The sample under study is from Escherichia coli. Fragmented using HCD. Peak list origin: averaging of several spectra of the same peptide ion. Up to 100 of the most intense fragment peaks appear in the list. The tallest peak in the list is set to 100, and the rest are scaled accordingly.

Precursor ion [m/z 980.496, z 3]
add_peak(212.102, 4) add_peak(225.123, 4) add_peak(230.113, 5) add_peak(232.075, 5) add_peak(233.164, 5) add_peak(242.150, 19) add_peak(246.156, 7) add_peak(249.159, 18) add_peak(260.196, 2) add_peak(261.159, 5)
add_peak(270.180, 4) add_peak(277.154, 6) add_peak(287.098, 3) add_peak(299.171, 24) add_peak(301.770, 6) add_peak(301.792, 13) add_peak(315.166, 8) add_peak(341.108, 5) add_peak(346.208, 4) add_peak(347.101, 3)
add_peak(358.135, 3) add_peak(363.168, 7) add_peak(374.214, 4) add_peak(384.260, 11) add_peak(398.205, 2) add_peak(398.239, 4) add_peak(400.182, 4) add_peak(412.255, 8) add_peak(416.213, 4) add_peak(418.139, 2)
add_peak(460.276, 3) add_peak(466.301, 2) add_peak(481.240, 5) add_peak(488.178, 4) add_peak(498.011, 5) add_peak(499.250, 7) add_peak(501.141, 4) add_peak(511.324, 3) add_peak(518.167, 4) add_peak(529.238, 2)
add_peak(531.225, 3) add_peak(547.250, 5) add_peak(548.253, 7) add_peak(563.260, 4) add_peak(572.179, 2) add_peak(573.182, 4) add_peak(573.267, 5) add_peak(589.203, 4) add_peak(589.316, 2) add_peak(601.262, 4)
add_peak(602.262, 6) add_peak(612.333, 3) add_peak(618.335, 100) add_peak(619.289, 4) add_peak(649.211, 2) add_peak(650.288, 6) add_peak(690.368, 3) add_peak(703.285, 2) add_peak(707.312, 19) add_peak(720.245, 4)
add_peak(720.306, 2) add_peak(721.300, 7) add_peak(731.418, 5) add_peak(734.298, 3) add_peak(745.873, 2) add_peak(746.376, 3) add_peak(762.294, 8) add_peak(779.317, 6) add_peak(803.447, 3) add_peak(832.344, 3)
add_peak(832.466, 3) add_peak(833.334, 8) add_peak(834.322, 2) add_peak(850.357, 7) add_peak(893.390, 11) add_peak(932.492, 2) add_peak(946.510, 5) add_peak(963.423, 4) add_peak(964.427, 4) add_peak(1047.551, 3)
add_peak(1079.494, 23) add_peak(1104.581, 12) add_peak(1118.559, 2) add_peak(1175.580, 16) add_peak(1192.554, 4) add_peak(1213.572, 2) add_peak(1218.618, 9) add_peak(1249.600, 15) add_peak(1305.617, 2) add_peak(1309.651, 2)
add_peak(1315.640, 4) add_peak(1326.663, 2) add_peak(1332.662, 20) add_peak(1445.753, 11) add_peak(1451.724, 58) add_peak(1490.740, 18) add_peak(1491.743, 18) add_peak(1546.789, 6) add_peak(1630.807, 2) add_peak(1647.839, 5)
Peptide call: VALTLDGATFSSETTLNNGTNTIPFQAR
Reliability: near certain, 99%
Mods: none; Molecular formula: C127H203N35O45; Calculated monoisotopic mass: 2938.4672 Da; Matched intensity: 28%; Order taken from the database: V1-E13, P24-F25, A27-R28
Peak annotations:
212.102 int(GAT-H2O)
230.113 int(GAT)
246.156 y2
374.214 y3
618.335 y5
731.418 y6
832.466 y7
946.510 y8
1047.551 y9
1104.581 y10
1218.618 y11
1315.640 y12-NH3
1332.662 y12
1445.753 y13
1546.789 y14
1630.807 y15-NH3
1647.839 y15